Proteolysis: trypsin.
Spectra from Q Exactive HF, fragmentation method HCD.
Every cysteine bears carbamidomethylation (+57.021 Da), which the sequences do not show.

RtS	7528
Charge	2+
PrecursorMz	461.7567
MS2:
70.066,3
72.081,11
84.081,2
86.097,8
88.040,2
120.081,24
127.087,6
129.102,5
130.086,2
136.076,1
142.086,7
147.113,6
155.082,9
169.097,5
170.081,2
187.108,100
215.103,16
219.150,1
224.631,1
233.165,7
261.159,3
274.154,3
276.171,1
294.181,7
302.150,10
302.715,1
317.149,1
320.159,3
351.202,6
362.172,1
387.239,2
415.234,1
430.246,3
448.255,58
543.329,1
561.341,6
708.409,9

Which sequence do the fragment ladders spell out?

The neutral mass of the precursor (m/z 461.7567, 2+) is 921.499 Da.

y series, C-terminal residue first, counted from water plus a proton (19.018):
y1 147.113: +128.095 = K
y2 294.181: +147.068 = F
y3 351.202: +57.021 = G
y4 448.255: +97.053 = P
y5 561.341: +113.086 = L/I
y6 708.409: +147.068 = F
From the last y ion to the intact peptide (MH+): 214.10 = a gap, perhaps D + V

b ions: N-terminus first, starting mass one proton (1.007):
b2 215.103: +214.096 = a gap, perhaps D + V
b3 362.172: +147.069 = F

Sequence with mass gaps: <214.096>FLPGFK. L = Leu or Ile.

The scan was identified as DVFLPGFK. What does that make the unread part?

Gap 214.096 -> DV (214.095)
The whole peptide comes to 921.496 Da, against 921.499 measured.

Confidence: 99%
Labelled peaks: imm P at 70.066; imm V at 72.081; imm K-NH3 at 84.081; imm L/I at 86.097; a1 at 88.040; imm F at 120.081; internal PG-CO at 127.087; y1-H2O at 129.102; y1-NH3 at 130.086; y1 at 147.113; internal PG at 155.082; a2 at 187.108; b2 at 215.103; y4++ at 224.631; internal FL-CO at 233.165; internal FL at 261.159; y2-H2O at 276.171; y2 at 294.181; internal PGF at 302.150; y3 at 351.202; b3 at 362.172; internal FLPG at 415.234; y4-H2O at 430.246; y4 at 448.255; y5 at 561.341; y6 at 708.409